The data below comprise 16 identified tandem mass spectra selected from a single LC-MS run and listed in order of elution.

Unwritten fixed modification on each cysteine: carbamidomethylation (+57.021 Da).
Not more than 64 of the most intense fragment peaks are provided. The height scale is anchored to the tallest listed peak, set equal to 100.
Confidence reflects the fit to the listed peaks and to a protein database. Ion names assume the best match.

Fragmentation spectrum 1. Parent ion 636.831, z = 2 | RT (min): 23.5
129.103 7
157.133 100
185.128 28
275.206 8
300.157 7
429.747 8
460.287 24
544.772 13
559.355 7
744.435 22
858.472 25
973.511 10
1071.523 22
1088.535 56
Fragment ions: 275.206 = y2+; 460.287 = y4+; 559.355 = y5+; 744.435 = y7+; 858.472 = y8+; 429.747 = y8++; 973.511 = y9+; 1088.535 = y10+; 544.772 = y10++; 185.128 = b2+; 300.157 = b3+; 129.103 = y1-H2O+; 1071.523 = y10-NH3+; 157.133 = a2+
Peptide candidates:
* AIDDNGQVGQKK (prob. 99%)
Calculated monoisotopic mass: 1271.6470 Da
Bonds covered: 7 of 11
Organism: Pseudomonas aeruginosa
Order taken from the database: A1-I2, G6-Q7, G9-Q10

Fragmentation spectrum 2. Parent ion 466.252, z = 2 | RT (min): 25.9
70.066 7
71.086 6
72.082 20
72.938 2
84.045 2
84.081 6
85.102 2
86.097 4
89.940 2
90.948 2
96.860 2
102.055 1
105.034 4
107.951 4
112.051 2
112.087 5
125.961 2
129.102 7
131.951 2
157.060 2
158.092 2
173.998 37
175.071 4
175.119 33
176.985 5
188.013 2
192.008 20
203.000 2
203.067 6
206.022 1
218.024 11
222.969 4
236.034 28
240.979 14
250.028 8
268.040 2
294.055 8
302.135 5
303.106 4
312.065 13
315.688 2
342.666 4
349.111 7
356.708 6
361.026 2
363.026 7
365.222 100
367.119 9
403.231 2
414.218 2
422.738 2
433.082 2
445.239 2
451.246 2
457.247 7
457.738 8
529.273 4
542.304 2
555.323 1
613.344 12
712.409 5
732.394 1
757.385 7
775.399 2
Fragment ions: 175.119 = y1+; 403.231 = y3+; 315.688 = y5++; 365.222 = y6++; 422.738 = y7++; 203.067 = b2+; 302.135 = b3+; 529.273 = b5+; 757.385 = b7+; 158.092 = y1-NH3+; 542.304 = y4-NH3+; 613.344 = y5-NH3+; 712.409 = y6-NH3+; 356.708 = y6-NH3++; 414.218 = y7-NH3++; 175.071 = a2+; 457.247 = precursor-H2O++; 457.738 = precursor-NH3++; 72.082 = V immonium; 84.045 = E-H2O immonium; 102.055 = E immonium; 112.087 = R-NH3 immonium
Peptide candidates:
* SDVARVER (prob. 95%)
Calculated monoisotopic mass: 930.4883 Da
Bonds covered: 5 of 7
Organism: Pseudomonas aeruginosa
Order taken from the database: A4-R5, V6-E7

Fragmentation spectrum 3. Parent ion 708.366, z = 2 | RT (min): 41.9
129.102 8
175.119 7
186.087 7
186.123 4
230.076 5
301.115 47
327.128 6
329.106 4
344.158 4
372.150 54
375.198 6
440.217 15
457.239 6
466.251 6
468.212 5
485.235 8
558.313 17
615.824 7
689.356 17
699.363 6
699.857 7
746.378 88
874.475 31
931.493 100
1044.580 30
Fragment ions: 175.119 = y1+; 375.198 = y3+; 689.356 = y7+; 746.378 = y8+; 874.475 = y9+; 931.493 = y10+; 466.251 = y10++; 1044.580 = y11+; 558.313 = y12++; 615.824 = y13++; 186.087 = b2+; 301.115 = b3+; 372.150 = b4+; 485.235 = b5+; 457.239 = y4-NH3+; 468.212 = b5-NH3+; 344.158 = a4+; 699.363 = precursor-H2O++; 699.857 = precursor-NH3++; 186.123 = GK internal; 230.076 = ND internal
Peptide candidates:
* ANDALGKGGSAVAER (prob. 99%)
Calculated monoisotopic mass: 1414.7165 Da
Bonds covered: 9 of 14
Organism: Pseudomonas aeruginosa
Order taken from the database: A1-N2, G9-V12, A13-E14

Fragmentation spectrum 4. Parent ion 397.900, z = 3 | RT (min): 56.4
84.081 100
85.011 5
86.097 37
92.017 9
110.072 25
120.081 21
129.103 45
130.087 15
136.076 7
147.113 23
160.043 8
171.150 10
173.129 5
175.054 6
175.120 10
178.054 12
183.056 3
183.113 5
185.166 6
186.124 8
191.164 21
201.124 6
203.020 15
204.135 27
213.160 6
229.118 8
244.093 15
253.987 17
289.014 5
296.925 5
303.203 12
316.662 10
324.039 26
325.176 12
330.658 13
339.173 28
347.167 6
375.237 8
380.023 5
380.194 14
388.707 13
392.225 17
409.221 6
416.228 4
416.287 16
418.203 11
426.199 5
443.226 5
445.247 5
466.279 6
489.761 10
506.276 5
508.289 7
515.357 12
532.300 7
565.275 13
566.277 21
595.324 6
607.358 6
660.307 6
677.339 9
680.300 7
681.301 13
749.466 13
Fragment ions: 147.113 = y1+; 204.135 = y2+; 303.203 = y3+; 416.287 = y4+; 515.357 = y5+; 749.466 = y7+; 375.237 = y7++; 532.300 = y10++; 443.226 = b4+; 677.339 = b6+; 339.173 = b6++; 388.707 = b7++; 445.247 = b8++; 129.103 = y1-H2O+; 130.087 = y1-NH3+; 186.124 = y2-H2O+; 426.199 = b4-NH3+; 660.307 = b6-NH3+; 330.658 = b6-NH3++; 380.194 = b7-NH3++; 392.225 = precursor-NH3+++; 84.081 = K-NH3 immonium; 86.097 = L/I immonium; 110.072 = H immonium
Peptide candidates:
* KDQAPHVLVGK (prob. 99%)
Calculated monoisotopic mass: 1190.6772 Da
Bonds covered: 7 of 10
Organism: Pseudomonas aeruginosa
Order taken from the database: D2-A4, P5-H6

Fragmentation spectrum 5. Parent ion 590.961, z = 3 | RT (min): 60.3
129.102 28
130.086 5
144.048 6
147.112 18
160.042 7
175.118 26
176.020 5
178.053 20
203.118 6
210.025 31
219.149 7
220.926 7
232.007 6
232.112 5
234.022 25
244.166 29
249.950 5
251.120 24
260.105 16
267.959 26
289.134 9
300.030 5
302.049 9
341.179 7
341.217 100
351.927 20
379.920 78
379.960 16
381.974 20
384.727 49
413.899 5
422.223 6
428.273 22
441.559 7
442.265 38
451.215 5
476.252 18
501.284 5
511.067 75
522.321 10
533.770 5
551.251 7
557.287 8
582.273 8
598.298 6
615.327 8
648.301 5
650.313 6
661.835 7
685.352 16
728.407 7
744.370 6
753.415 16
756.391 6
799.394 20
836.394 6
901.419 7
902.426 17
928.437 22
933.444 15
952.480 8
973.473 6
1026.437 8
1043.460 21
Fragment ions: 147.112 = y1+; 244.166 = y2+; 341.217 = y3+; 442.265 = y4+; 557.287 = y5+; 685.352 = y6+; 799.394 = y7+; 928.437 = y8+; 1043.460 = y9+; 756.391 = y13++; 836.394 = y14++; 260.105 = b2+; 501.284 = b4+; 615.327 = b5+; 728.407 = b6+; 422.223 = b7++; 129.102 = y1-H2O+; 130.086 = y1-NH3+; 1026.437 = y9-NH3+; 598.298 = b5-NH3+; 232.112 = a2+
Peptide candidates:
* VCKLNIDENQDTPPK (prob. 99%)
Calculated monoisotopic mass: 1769.8618 Da
Bonds covered: 13 of 14
Organism: Pseudomonas aeruginosa
Order taken from the database: K3-L4

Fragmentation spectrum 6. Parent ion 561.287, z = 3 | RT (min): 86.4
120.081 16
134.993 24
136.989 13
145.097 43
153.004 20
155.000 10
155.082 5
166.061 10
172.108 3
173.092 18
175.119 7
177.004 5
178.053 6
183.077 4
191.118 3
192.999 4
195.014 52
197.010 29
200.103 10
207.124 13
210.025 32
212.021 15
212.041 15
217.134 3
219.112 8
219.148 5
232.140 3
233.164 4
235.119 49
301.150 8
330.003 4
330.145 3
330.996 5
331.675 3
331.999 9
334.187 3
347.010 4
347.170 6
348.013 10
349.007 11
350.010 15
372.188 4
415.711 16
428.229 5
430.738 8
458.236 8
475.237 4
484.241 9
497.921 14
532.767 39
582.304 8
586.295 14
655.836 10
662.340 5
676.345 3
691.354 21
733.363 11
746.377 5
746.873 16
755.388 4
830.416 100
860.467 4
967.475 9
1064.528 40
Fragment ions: 175.119 = y1+; 458.236 = y4+; 586.295 = y6+; 733.363 = y7+; 830.416 = y8+; 415.711 = y8++; 967.475 = y9+; 484.241 = y9++; 1064.528 = y10+; 532.767 = y10++; 582.304 = y11++; 655.836 = y12++; 691.354 = y13++; 755.388 = y14++; 173.092 = b2+; 301.150 = b3+; 372.188 = b4+; 475.237 = y9-H2O++; 746.377 = y14-H2O++; 746.873 = y14-NH3++; 155.082 = b2-H2O+; 145.097 = a2+; 172.108 = AQ-CO internal; 191.118 = AF-CO internal; 200.103 = AQ internal; 207.124 = PH-CO internal; 219.112 = AF internal; 235.119 = PH internal; 334.187 = VPH internal; 347.170 = QAF internal; 120.081 = F immonium
Peptide candidates:
* TAQAFVPHPFGAPGER (prob. 99%)
Calculated monoisotopic mass: 1680.8372 Da
Bonds covered: 11 of 15
Organism: Pseudomonas aeruginosa
Order taken from the database: T1-A2, G11-A12, P13-E15

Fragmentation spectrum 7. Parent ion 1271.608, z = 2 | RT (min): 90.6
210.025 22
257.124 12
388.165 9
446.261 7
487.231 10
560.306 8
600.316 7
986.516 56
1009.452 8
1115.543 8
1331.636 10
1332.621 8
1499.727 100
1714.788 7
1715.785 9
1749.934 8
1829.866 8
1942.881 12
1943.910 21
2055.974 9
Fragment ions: 446.261 = y4+; 560.306 = y5+; 986.516 = y9+; 1115.543 = y10+; 1331.636 = y12+; 1499.727 = y14+; 1714.788 = y16+; 1942.881 = y18+; 2055.974 = y19+; 257.124 = b3+; 388.165 = b4+; 487.231 = b5+; 600.316 = b6+; 1715.785 = y16+ isotope
Peptide candidates:
* ANAMVLNNSQPASEEPSELNEGLK (prob. 90%)
Calculated monoisotopic mass: 2541.2017 Da
Bonds covered: 11 of 23
Organism: Pseudomonas aeruginosa
Order taken from the database: A1-A3, S9-Q10, P11-A12, S13-E14, P16-L19, E21-K24

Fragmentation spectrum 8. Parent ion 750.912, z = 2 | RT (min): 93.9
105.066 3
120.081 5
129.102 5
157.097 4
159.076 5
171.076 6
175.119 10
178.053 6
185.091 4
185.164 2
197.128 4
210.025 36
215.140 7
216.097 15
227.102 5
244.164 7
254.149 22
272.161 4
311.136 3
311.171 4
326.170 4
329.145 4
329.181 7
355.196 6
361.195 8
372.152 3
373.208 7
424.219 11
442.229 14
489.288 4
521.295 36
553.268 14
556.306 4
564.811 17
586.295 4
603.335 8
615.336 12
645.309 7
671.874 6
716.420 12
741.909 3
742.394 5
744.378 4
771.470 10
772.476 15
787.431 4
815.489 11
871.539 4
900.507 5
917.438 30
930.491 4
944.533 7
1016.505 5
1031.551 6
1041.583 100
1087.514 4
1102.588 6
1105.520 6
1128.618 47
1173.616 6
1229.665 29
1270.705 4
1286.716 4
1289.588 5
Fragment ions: 175.119 = y1+; 361.195 = y2+; 489.288 = y3+; 603.335 = y4+; 716.420 = y5+; 815.489 = y6+; 944.533 = y7+; 1041.583 = y8+; 521.295 = y8++; 1128.618 = y9+; 564.811 = y9++; 1229.665 = y10+; 615.336 = y10++; 671.874 = y11++; 159.076 = b2+; 272.161 = b3+; 373.208 = b4+; 254.149 = b3-H2O+; 355.196 = b4-H2O+; 442.229 = b5-H2O+; 244.164 = a3+; 741.909 = precursor-H2O++; 742.394 = precursor-NH3++; 157.097 = SP-CO internal; 185.091 = SP internal; 197.128 = TL-H2O internal; 215.140 = TL internal; 227.102 = PE internal; 326.170 = PEV internal
Peptide candidates:
* GTLTSPEVLNKWR (prob. 99%)
Calculated monoisotopic mass: 1499.8096 Da
Bonds covered: 11 of 12
Organism: Pseudomonas aeruginosa
Order taken from the database: G1-T2

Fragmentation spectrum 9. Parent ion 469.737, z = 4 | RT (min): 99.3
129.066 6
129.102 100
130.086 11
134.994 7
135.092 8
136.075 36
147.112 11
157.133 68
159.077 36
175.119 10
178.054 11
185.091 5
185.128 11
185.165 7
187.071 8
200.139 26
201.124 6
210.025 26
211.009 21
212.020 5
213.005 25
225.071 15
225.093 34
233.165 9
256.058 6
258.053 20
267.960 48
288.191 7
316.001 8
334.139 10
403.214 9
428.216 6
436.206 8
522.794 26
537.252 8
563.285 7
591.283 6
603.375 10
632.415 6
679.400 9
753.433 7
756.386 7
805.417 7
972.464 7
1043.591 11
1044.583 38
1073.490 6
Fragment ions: 147.112 = y1+; 756.386 = y6+; 436.206 = y7++; 972.464 = y8+; 1073.490 = y9+; 537.252 = y9++; 129.066 = b2+; 428.216 = b5+; 591.283 = b6+; 129.102 = y1-H2O+; 130.086 = y1-NH3+; 563.285 = a6+; 136.075 = Y immonium
Peptide candidates:
* AGAEVYIVTTDTHFSHK (prob. 90%)
Calculated monoisotopic mass: 1874.9163 Da
Bonds covered: 8 of 16
Organism: Pseudomonas aeruginosa
Order taken from the database: A1-G2, A3-V5, I7-V8, T12-H16

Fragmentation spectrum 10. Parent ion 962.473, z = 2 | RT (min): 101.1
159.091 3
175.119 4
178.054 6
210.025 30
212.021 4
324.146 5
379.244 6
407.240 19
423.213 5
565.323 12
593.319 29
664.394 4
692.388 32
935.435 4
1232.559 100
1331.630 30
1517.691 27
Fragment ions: 175.119 = y1+; 1232.559 = y11+; 1331.630 = y12+; 407.240 = b4+; 593.319 = b5+; 692.388 = b6+; 379.244 = a4+; 565.323 = a5+; 664.394 = a6+; 324.146 = HW internal; 423.213 = HWV internal; 159.091 = W immonium
Peptide candidates:
* GVIHWVPAEGSVECEVR (prob. 90%)
Calculated monoisotopic mass: 1922.9309 Da
Bonds covered: 4 of 16
Organism: Pseudomonas aeruginosa
Order taken from the database: G1-H4, P7-V16

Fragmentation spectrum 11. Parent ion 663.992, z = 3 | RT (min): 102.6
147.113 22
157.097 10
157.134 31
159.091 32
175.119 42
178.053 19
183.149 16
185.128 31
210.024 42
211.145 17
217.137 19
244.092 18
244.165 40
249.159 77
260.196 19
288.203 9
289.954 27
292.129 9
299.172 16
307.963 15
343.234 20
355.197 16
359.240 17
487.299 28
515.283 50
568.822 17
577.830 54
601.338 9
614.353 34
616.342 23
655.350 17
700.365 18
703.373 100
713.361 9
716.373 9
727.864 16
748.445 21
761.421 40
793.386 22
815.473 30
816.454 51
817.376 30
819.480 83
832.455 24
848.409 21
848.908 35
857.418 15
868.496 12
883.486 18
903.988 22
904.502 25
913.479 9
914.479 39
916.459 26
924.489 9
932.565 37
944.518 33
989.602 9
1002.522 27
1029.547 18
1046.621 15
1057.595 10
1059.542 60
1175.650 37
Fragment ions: 147.113 = y1+; 260.196 = y2+; 924.489 = y7+; 727.864 = y12++; 793.386 = y13++; 857.418 = y14++; 487.299 = y4-NH3+; 848.409 = y14-H2O++; 848.908 = y14-NH3++; 249.159 = a2+
Peptide candidates:
* LYQMETDGKEYQIMLK (prob. 90%)
Calculated monoisotopic mass: 1988.9587 Da
Bonds covered: 6 of 15
Organism: Pseudomonas aeruginosa
Order taken from the database: L1-Y2, E5-K9, E10-M14
Further peaks fit a co-eluting peptide: ALAPRPAAALGGELSEQALR, 3+, precursor 664.37. Ions: 175.119 = y1+; 185.128 = b2+; 288.203 = y2+; 359.240 = y3+; 616.342 = y5+; 703.373 = y6+; 748.445 = b8+; 816.454 = y7+; 819.480 = b9+; 932.565 = b10+; 1002.522 = y9+; 1059.542 = y10+; 1175.650 = b13+

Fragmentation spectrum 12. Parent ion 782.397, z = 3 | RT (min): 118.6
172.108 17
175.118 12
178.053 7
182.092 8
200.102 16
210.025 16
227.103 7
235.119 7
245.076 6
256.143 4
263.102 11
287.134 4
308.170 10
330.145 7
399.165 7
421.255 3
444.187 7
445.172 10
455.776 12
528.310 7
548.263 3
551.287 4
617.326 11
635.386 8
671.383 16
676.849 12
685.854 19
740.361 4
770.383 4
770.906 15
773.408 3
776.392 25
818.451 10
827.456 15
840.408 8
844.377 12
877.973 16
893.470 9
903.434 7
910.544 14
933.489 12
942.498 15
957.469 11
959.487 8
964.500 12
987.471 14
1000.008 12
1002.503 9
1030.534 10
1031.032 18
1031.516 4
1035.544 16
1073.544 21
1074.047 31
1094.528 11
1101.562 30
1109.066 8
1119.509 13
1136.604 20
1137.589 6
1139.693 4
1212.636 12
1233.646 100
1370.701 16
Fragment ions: 175.118 = y1+; 635.386 = y5+; 893.470 = y7+; 964.500 = y8+; 1035.544 = y9+; 1233.646 = y11+; 617.326 = y11++; 1370.701 = y12+; 685.854 = y12++; 770.906 = y14++; 827.456 = y15++; 877.973 = y16++; 942.498 = y17++; 1000.008 = y18++; 1073.544 = y19++; 1109.066 = y20++; 200.102 = b2+; 676.849 = y12-H2O++; 818.451 = y15-H2O++; 933.489 = y17-H2O++; 182.092 = b2-H2O+; 330.145 = b3-NH3+; 444.187 = b4-H2O+; 445.172 = b4-NH3+; 844.377 = b8-H2O+; 957.469 = b9-H2O+; 1094.528 = b10-H2O+; 548.263 = b10-NH3++; 172.108 = a2+; 776.392 = precursor-H2O+++; 235.119 = HP internal; 245.076 = DE internal; 263.102 = FD internal; 308.170 = GIH internal; 421.255 = IGIH internal; 1074.047 = y19++ isotope
Peptide candidates:
* QAFDETIGIHPTAAEEFVTLR (prob. 99%)
Calculated monoisotopic mass: 2344.1699 Da
Bonds covered: 14 of 20
Organism: Pseudomonas aeruginosa
Order taken from the database: G8-I9, P11-T12, F17-L20

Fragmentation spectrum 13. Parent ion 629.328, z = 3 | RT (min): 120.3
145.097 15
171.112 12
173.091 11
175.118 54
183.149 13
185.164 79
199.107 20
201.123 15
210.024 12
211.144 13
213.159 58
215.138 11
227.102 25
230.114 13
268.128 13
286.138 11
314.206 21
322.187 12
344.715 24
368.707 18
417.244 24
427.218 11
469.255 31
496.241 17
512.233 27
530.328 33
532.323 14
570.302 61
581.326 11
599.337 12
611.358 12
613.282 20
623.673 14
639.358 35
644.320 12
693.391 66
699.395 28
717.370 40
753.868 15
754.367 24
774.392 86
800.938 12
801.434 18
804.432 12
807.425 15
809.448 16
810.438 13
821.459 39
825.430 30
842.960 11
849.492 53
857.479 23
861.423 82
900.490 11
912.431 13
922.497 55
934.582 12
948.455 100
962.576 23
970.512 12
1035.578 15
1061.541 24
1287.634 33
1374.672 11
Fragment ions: 175.118 = y1+; 322.187 = y2+; 469.255 = y3+; 570.302 = y4+; 717.370 = y5+; 774.392 = y6+; 861.423 = y7+; 948.455 = y8+; 1061.541 = y9+; 1287.634 = y11+; 644.320 = y11++; 1374.672 = y12+; 213.159 = b2+; 314.206 = b3+; 599.337 = b6+; 825.430 = b8+; 581.326 = b6-H2O+; 807.425 = b8-H2O+; 185.164 = a2+; 171.112 = TP-CO internal; 199.107 = TP internal; 201.123 = VT internal; 227.102 = PE internal; 268.128 = PTS-H2O internal; 286.138 = PTS internal; 427.218 = SPEL internal; 512.233 = PTSPE internal
Peptide candidates:
* LVTPTSPELSSGFTFFR (prob. 99%)
Calculated monoisotopic mass: 1884.9622 Da
Bonds covered: 13 of 16
Organism: Pseudomonas aeruginosa
Order taken from the database: L1-V2, P4-T5, P7-E8

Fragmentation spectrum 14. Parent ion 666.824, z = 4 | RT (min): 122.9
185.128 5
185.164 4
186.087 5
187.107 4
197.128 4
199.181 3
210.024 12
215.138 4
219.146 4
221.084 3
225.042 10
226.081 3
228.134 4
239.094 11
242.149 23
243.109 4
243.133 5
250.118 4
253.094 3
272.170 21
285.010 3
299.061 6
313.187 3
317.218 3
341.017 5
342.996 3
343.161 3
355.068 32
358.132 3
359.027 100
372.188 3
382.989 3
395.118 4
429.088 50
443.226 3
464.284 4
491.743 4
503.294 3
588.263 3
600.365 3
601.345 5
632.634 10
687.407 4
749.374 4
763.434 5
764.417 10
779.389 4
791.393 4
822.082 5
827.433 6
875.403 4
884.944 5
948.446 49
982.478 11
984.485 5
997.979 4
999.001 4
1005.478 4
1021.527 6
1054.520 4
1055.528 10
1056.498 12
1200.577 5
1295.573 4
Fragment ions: 317.218 = y3+; 464.284 = y4+; 601.345 = y5+; 982.478 = y8+; 491.743 = y8++; 1200.577 = y10+; 948.446 = y16++; 632.634 = y16+++; 997.979 = y17++; 242.149 = b3+; 313.187 = b4+; 343.161 = QDV internal; 358.132 = NQD internal
Peptide candidates:
* AAVANQDVPQDHAFFASMYHFAVK (prob. 90%)
Calculated monoisotopic mass: 2663.2591 Da
Bonds covered: 9 of 23
Organism: Pseudomonas aeruginosa
Order taken from the database: A1-V3, N5-D7, P9-F14, F15-A16, S17-Y19, A22-K24

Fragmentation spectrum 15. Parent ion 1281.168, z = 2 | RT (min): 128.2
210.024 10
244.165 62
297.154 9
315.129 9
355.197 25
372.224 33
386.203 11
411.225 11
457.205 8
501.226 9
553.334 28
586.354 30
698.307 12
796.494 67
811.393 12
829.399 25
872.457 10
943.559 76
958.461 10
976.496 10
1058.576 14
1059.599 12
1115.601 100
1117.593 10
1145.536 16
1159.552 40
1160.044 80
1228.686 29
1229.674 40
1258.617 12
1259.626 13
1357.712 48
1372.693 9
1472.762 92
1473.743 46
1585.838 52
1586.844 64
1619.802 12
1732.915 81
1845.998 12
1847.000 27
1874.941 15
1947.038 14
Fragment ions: 244.165 = y2+; 372.224 = y3+; 586.354 = y5+; 796.494 = y7+; 943.559 = y8+; 1058.576 = y9+; 1115.601 = y10+; 1228.686 = y11+; 1357.712 = y12+; 1472.762 = y13+; 1585.838 = y14+; 1732.915 = y15+; 1845.998 = y16+; 1947.038 = y17+; 386.203 = b4+; 501.226 = b5+; 829.399 = b9+; 355.197 = y3-NH3+; 297.154 = b3-H2O+; 698.307 = b8-H2O+; 811.393 = b9-H2O+; 958.461 = b10-H2O+; 315.129 = QAD internal; 553.334 = PLTLQ internal; 1586.844 = y14+ isotope
Peptide candidates:
* VSQADGGTLFLDEIGDFPLTLQPK (prob. 90%)
Calculated monoisotopic mass: 2560.3061 Da
Bonds covered: 16 of 23
Organism: Pseudomonas aeruginosa
Order taken from the database: V1-A4, P18-L19, T20-L21, P23-K24

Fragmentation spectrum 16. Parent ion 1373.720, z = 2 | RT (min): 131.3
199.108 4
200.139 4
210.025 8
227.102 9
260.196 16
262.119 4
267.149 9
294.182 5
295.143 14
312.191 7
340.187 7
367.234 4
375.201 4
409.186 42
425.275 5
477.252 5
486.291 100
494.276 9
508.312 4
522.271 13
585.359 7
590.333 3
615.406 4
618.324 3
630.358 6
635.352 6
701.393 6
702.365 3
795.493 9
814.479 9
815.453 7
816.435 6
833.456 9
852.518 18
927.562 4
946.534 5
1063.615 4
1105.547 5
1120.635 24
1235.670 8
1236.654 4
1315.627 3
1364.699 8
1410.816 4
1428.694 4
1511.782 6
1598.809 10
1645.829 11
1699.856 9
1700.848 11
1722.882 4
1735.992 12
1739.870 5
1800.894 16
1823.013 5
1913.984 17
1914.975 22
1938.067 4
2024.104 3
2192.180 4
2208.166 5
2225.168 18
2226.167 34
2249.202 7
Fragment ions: 260.196 = y2+; 486.291 = y4+; 585.359 = y5+; 795.493 = y7+; 852.518 = y8+; 1063.615 = y10+; 1120.635 = y11+; 1364.699 = y13+; 1598.809 = y15+; 1699.856 = y16+; 1800.894 = y17+; 1913.984 = y18+; 2225.168 = y21+; 295.143 = b2+; 409.186 = b3+; 522.271 = b4+; 833.456 = b7+; 946.534 = b8+; 1235.670 = b11+; 1511.782 = b13+; 702.365 = b6-H2O+; 815.453 = b7-H2O+; 816.435 = b7-NH3+; 267.149 = a2+; 494.276 = a4+; 199.108 = PT internal; 227.102 = PE internal; 262.119 = FN internal; 294.182 = LPT-H2O internal; 312.191 = LPT internal; 340.187 = PEL internal; 367.234 = GPLV internal; 375.201 = FNL internal; 425.275 = LPTI internal; 1700.848 = y16+ isotope; 1914.975 = y18+ isotope; 2226.167 = y21+ isotope
Peptide candidates:
* FFNLPTILTTSFEDGPNGPLVPELK (prob. 99%)
Calculated monoisotopic mass: 2745.4265 Da
Bonds covered: 17 of 24
Organism: Pseudomonas aeruginosa
Order taken from the database: P5-I7, P16-N17, P19-L20, P22-E23, L24-K25

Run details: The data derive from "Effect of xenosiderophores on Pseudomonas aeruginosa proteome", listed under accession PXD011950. Sample: Pseudomonas aeruginosa PAO1. Proteins were proteolysed with trypsin. What were the spectra measured on? Q Exactive.